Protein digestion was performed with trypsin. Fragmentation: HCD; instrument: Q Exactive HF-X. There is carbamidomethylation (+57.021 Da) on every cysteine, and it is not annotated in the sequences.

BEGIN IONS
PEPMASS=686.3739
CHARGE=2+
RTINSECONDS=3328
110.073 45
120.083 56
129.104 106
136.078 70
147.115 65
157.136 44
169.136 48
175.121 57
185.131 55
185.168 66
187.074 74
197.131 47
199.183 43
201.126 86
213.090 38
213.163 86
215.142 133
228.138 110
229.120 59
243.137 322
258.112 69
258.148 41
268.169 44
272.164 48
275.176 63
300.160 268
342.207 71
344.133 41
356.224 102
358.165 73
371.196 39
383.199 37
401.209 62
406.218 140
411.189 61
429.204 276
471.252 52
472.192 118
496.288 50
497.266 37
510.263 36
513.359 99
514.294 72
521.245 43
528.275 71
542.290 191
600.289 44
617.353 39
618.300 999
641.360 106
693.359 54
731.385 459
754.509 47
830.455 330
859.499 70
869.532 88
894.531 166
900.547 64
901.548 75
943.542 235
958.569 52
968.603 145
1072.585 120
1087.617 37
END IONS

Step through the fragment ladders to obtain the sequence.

The neutral mass calculated from the precursor m/z 686.3739 and charge 2+ is 1370.733 Da.

y ladder as read from the C-terminus, with water plus a proton (19.018) as the base:
y1 147.115: +128.097 = K
y2 275.176: +128.061 = Q
y3 406.218: +131.042 = M
y4 521.245: +115.027 = D
y5 618.300: +97.055 = P
y6 731.385: +113.085 = L/I
y7 830.455: +99.070 = V
y8 943.542: +113.087 = L/I
y9 1072.585: +129.043 = E
Last y -> MH+ (whole peptide): 299.16 = a gap that could be L/I + W

b-ion series, N-terminus onward, starting at 1.007 (a proton):
b? 187.074: +186.067 = a gap that could be W, or A + D, or E + G
b? 300.160: +113.086 = L/I
b? 429.204: +129.044 = E
b? 542.290: +113.086 = L/I
b? 641.360: +99.070 = V

That gives (186.067 Da)LELVLPDMQK; these steps do not settle the rest. L is written for L/I.

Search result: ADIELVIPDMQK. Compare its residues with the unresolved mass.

AD weighs 186.064, for the gap of 186.067.
Whole peptide: calculated 1370.712 Da, measured 1370.733.

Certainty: 99%
Fragment annotation: 147.115 = y1 | 275.176 = y2 | 406.218 = y3 | 521.245 = y4 | 618.300 = y5 | 731.385 = y6 | 830.455 = y7 | 943.542 = y8 | 1072.585 = y9 | 187.074 = b2 | 300.160 = b3 | 429.204 = b4 | 542.290 = b5 | 641.360 = b6 | 129.104 = y1-H2O | 258.148 = y2-NH3 | 600.289 = y5-H2O | 411.189 = b4-H2O | 272.164 = a3 | 401.209 = a4 | 514.294 = a5 | 201.126 = internal-DI-CO | 213.090 = internal-PD | 215.142 = internal-IE-CO | 229.120 = internal-DI | 243.137 = internal-IE | 342.207 = internal-ELV | 344.133 = internal-PDM | 356.224 = internal-IEL | 358.165 = internal-DIE | 471.252 = internal-DIEL | 472.192 = internal-PDMQ
Probable co-eluting peptide: LVIHGFLNPVVDQLPIKR (3+, m/z 686.76): 175.121 = y1 | 213.163 = b2 | 513.359 = y4 | 754.509 = y6 | 869.532 = y7 | 894.531 = b8 | 968.603 = y8